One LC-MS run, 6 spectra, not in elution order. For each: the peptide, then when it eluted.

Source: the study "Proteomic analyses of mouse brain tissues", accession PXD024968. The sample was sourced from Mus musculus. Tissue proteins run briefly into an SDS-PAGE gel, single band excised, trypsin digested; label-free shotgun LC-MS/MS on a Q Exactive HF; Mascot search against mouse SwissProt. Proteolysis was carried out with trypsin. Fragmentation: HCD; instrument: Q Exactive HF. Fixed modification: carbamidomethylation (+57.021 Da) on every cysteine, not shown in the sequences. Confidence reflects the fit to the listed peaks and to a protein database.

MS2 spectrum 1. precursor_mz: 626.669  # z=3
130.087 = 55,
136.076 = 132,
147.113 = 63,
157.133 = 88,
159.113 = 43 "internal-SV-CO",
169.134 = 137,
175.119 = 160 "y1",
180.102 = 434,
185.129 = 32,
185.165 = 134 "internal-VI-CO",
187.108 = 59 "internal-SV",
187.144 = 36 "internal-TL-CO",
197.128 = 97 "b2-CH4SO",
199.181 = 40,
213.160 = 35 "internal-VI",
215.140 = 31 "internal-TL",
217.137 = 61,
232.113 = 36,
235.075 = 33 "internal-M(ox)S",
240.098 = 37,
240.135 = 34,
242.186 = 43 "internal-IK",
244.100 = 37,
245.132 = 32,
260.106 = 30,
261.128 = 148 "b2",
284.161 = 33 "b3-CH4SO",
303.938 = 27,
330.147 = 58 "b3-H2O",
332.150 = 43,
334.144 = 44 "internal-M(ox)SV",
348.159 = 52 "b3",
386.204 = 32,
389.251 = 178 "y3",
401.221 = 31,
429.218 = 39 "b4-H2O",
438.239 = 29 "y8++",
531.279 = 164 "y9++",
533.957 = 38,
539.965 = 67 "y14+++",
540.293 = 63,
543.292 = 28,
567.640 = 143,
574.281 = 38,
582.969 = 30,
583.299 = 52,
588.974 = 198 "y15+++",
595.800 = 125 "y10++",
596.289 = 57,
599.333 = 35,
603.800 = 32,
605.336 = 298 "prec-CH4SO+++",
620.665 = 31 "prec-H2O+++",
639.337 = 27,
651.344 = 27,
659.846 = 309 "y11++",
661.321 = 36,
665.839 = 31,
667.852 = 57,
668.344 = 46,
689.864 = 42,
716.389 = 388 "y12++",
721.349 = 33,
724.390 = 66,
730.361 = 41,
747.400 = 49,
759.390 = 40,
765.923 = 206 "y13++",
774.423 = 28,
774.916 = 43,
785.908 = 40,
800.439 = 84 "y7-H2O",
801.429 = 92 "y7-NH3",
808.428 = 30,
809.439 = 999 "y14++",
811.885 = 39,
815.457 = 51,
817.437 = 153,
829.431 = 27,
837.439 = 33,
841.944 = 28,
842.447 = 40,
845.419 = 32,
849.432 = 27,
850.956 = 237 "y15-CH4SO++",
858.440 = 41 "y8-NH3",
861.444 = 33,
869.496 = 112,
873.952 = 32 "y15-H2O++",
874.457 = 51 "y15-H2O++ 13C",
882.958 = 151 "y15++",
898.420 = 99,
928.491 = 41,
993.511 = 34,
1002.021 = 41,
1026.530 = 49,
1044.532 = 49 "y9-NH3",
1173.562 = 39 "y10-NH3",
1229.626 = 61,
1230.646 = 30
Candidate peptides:
1. IM(ox)SVIKEWGTGRDTLR (prob. 99%)
RT: 39.5 min

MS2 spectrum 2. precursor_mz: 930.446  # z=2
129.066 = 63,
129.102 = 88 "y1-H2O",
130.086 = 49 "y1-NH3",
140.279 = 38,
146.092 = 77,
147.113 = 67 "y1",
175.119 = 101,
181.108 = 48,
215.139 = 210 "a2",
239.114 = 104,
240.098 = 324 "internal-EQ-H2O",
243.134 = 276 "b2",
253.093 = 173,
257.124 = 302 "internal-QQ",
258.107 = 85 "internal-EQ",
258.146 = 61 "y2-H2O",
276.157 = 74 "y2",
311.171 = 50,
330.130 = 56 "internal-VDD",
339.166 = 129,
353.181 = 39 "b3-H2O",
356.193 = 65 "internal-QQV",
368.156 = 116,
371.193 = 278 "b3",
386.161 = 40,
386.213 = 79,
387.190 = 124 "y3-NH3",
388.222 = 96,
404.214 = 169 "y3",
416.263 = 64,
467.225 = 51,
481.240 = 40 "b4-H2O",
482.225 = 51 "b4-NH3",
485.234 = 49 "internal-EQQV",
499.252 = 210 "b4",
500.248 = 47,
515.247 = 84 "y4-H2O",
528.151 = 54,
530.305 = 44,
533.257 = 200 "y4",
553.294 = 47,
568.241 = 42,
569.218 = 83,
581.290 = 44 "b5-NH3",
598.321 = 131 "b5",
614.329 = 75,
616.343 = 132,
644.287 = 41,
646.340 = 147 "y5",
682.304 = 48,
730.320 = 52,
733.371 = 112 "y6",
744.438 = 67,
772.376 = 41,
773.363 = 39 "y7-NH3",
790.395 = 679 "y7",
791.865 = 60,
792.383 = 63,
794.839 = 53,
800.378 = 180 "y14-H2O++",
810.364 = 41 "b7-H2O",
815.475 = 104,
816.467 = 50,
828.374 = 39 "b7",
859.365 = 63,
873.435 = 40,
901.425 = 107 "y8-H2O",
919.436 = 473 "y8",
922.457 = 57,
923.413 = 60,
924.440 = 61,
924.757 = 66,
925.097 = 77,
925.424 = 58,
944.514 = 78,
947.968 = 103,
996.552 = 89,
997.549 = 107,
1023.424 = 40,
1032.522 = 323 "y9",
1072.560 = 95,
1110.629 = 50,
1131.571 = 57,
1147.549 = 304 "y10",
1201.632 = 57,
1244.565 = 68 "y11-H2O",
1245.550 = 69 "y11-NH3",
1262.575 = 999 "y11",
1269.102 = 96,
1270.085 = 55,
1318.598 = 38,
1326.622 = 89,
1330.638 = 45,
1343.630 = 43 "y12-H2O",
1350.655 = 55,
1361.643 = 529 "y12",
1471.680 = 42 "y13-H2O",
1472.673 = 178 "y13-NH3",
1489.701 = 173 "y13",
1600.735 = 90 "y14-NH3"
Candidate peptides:
1. LEQQVDDLEGSLEQEK (prob. 99%)
RT: 55.4 min

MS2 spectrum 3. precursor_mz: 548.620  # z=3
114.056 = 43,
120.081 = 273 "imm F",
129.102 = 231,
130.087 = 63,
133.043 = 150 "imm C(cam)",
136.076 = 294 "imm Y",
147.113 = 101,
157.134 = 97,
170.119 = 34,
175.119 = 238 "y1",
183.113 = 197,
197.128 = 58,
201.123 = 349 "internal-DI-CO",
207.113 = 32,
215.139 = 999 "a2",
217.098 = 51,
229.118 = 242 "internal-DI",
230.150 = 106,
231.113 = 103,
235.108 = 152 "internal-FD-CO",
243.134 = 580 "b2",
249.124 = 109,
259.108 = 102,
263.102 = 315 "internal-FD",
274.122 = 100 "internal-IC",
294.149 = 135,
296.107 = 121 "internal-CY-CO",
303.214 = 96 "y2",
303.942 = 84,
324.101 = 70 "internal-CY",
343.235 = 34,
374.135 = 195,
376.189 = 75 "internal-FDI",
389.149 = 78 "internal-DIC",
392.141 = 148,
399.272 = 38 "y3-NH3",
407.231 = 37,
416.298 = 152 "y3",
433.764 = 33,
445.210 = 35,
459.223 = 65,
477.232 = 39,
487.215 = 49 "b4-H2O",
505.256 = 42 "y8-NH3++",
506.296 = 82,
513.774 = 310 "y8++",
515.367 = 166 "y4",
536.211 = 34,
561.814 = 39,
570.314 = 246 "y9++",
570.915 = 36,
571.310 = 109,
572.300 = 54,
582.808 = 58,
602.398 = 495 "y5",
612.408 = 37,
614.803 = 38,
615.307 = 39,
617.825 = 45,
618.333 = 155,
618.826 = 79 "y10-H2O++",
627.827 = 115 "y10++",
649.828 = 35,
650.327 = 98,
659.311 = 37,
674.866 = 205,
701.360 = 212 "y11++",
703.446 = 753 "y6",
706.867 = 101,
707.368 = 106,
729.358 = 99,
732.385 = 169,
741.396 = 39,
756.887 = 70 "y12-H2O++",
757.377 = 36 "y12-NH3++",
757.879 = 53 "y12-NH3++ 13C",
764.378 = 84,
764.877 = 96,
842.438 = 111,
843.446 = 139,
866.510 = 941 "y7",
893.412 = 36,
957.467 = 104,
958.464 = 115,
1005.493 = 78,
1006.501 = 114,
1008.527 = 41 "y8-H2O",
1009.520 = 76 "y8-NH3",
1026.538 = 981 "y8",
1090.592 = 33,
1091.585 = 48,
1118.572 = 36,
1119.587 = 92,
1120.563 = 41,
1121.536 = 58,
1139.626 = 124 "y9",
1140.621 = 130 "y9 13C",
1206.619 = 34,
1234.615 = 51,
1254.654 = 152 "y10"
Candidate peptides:
1. IEFDICYTSVLKR (prob. 99%)
RT: 65.5 min

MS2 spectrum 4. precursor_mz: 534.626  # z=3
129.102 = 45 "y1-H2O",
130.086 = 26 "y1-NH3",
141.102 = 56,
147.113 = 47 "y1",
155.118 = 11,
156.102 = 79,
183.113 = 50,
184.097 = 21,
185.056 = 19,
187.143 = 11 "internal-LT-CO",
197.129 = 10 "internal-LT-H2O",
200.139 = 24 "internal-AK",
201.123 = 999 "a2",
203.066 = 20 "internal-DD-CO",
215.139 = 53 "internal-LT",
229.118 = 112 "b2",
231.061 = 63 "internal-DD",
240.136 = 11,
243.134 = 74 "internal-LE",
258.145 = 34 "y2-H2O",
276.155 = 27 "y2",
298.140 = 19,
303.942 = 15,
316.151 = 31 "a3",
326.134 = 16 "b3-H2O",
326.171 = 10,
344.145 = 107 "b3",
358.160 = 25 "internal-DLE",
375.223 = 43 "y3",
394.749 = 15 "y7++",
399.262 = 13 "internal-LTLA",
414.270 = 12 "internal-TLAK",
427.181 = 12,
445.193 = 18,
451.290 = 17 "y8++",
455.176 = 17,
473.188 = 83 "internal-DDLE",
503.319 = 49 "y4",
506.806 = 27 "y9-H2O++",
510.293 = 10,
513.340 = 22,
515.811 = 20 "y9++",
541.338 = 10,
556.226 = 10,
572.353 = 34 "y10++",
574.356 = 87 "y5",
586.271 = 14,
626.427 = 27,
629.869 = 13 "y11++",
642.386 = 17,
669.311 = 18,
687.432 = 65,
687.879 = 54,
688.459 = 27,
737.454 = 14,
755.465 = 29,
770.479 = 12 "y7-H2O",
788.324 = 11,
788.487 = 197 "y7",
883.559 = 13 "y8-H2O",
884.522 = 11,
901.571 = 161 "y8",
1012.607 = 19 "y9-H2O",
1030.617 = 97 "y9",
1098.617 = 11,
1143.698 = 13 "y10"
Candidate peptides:
1. DIDDLELTLAKVEK (prob. 99%)
RT: 73.6 min

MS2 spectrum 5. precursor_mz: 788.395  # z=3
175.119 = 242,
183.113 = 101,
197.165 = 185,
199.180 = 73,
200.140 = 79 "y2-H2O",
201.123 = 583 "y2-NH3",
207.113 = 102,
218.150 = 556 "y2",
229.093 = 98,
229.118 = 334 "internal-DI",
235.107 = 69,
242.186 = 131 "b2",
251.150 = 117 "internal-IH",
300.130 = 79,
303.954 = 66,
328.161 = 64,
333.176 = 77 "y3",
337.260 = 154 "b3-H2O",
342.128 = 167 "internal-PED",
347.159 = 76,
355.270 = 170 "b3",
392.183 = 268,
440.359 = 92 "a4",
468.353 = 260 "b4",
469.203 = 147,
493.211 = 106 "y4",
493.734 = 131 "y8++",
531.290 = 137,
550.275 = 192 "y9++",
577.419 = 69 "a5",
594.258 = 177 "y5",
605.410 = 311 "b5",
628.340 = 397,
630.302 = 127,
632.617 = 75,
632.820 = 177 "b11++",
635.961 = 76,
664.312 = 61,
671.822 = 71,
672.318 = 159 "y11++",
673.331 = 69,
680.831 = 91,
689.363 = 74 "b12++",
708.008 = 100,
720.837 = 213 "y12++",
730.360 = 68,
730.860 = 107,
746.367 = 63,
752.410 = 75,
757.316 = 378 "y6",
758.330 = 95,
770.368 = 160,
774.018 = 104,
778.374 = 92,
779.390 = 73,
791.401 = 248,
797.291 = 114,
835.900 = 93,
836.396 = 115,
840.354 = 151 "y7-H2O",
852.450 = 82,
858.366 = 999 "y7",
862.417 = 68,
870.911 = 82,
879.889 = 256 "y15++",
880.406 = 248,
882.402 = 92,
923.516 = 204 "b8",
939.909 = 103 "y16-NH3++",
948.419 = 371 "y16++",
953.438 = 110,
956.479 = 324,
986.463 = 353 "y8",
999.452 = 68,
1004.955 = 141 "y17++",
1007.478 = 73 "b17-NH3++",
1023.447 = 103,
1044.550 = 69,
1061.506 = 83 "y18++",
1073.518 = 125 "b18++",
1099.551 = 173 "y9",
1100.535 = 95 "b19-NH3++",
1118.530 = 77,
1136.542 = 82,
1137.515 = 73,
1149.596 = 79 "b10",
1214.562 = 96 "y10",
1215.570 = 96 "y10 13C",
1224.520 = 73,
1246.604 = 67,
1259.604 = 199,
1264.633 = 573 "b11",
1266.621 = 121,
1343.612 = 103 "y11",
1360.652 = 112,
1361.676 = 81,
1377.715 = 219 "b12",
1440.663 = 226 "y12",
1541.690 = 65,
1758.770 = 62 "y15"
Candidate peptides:
1. KLIIHGCTPEDIKTYTCDAK (prob. 99%)
RT: 35.4 min

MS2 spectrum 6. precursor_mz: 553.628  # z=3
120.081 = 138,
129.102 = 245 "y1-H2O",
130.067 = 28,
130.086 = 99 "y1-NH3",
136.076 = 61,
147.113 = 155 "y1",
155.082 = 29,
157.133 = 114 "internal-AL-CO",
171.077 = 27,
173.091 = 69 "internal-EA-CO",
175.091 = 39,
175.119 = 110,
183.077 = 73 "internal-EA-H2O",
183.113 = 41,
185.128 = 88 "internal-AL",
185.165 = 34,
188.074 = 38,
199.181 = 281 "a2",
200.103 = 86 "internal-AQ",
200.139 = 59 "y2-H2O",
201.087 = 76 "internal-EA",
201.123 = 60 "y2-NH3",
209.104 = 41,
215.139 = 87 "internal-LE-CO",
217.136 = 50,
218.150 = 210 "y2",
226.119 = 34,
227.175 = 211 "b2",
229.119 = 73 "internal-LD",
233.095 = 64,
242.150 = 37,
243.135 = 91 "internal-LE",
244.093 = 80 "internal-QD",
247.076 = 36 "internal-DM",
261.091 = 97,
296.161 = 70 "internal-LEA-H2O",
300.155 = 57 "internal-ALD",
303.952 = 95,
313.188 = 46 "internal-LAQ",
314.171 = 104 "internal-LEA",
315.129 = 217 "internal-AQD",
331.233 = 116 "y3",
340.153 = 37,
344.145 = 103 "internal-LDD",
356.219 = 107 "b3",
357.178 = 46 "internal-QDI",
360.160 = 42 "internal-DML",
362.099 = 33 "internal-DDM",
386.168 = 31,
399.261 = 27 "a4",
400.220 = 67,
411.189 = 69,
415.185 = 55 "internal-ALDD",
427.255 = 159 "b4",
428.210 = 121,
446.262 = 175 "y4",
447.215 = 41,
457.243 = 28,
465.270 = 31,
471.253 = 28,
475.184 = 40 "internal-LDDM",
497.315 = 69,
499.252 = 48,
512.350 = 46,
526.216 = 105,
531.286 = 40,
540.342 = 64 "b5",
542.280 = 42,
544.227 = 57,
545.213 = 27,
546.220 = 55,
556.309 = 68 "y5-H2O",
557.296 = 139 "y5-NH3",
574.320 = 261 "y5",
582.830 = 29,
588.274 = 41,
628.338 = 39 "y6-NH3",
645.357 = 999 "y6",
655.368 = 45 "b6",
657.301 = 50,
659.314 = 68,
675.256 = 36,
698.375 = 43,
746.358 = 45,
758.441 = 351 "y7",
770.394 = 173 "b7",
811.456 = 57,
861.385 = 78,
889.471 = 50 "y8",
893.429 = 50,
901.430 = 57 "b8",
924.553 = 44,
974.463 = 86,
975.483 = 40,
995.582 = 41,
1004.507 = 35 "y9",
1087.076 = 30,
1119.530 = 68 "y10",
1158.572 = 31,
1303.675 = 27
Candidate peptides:
1. LLEALDDMLAQDIAK (prob. 99%)
RT: 83.7 min